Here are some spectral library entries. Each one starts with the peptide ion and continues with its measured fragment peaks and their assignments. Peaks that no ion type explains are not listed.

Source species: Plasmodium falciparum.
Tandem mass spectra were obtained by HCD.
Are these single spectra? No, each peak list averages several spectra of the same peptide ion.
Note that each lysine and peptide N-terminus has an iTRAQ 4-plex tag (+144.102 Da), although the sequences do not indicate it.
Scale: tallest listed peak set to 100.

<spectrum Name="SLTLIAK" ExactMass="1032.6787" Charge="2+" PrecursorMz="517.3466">
<x>291.21 362.25 475.34 588.42 428.26 689.47 508.34 145.11 541.35 559.36 802.55 672.44 232.14 446.27</x>
<ab>100 95 72 47 47 46 45 34 26 23 21 15 12 9</ab>
<assignment>"y1" "y2" "y3" "y4" "b3-H2O" "y5" "parent-H2O 2+" "tag ion" "b4-H2O" "b4" "y6" "b5" "b1" "b3"</assignment>
</spectrum>
Match confidence: almost certain, 99%